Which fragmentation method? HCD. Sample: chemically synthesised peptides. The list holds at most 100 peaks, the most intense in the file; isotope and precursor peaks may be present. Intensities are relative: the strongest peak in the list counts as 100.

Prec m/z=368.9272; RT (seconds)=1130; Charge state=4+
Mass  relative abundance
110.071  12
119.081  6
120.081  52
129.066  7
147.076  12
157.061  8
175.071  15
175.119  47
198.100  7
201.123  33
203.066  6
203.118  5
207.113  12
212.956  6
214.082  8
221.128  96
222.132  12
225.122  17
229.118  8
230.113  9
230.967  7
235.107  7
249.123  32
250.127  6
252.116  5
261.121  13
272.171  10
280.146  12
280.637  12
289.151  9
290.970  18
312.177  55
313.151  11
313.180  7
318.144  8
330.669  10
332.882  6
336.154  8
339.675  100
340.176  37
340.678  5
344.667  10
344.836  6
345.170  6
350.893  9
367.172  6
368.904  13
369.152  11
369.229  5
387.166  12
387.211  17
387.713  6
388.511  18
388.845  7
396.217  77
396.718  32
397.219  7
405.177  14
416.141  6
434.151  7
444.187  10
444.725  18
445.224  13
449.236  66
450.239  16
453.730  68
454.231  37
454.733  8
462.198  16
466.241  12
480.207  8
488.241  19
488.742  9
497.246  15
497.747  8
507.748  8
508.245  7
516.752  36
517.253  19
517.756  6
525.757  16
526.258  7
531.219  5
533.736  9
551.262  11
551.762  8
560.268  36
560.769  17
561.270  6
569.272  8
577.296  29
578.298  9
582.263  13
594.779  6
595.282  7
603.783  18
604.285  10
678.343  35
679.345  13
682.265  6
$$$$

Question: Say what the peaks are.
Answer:
m/z 110.071: immonium H
m/z 120.081: immonium F
m/z 147.076: internal-SS-CO
m/z 157.061: internal-SS-H2O
m/z 175.071: internal-SS
m/z 175.119: y1
m/z 201.123: internal-DL-CO
m/z 203.066: internal-SD
m/z 207.113: internal-FS-CO
m/z 221.128: a2
m/z 222.132: a2+i
m/z 225.122: y3²⁺
m/z 229.118: internal-DL
m/z 230.113: internal-TQ
m/z 235.107: internal-FS
m/z 249.123: b2
m/z 250.127: b2+i
m/z 280.637: y4-NH3²⁺
m/z 289.151: y4²⁺
m/z 312.177: y2
m/z 313.180: y2+i
m/z 318.144: b3-H2O
m/z 330.669: y5-H2O²⁺
m/z 336.154: b3
m/z 339.675: y5²⁺
m/z 340.176: y5²⁺+i
m/z 340.678: y5²⁺+2i
m/z 367.172: internal-TQH
m/z 387.211: y6-H2O²⁺
m/z 387.713: y6-H2O²⁺+i
m/z 396.217: y6²⁺
m/z 396.718: y6²⁺+i
m/z 397.219: y6²⁺+2i
m/z 405.177: b4-H2O
m/z 444.725: y7-H2O²⁺
m/z 445.224: y7-H2O²⁺+i
m/z 449.236: y3
m/z 450.239: y3+i
m/z 453.730: y7²⁺
m/z 454.231: y7²⁺+i
m/z 454.733: y7²⁺+2i
m/z 462.198: b5-H2O
m/z 480.207: b5
m/z 488.241: y8-H2O²⁺
m/z 488.742: y8-H2O²⁺+i
m/z 497.246: y8²⁺
m/z 497.747: y8²⁺+i
m/z 516.752: y9-H2O²⁺
m/z 517.253: y9-H2O²⁺+i
m/z 517.756: y9-H2O²⁺+2i
m/z 525.757: y9²⁺
m/z 526.258: y9²⁺+i
m/z 560.268: y4-NH3
m/z 561.270: y4-NH3+i
m/z 569.272: y10²⁺
m/z 577.296: y4
m/z 578.298: y4+i
m/z 603.783: y11-H2O²⁺
m/z 604.285: y11-H2O²⁺+i
m/z 678.343: y5
m/z 679.345: y5+i
m/z 682.265: b7

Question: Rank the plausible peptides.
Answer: TFSSGSDLTQHHR
How sure: near certain
Not ruled out: none

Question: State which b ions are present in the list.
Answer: b2, b3, b5 and b7.

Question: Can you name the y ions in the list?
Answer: y1, y2, y3, y4, y5, y6, y7, y8, y9 and y10.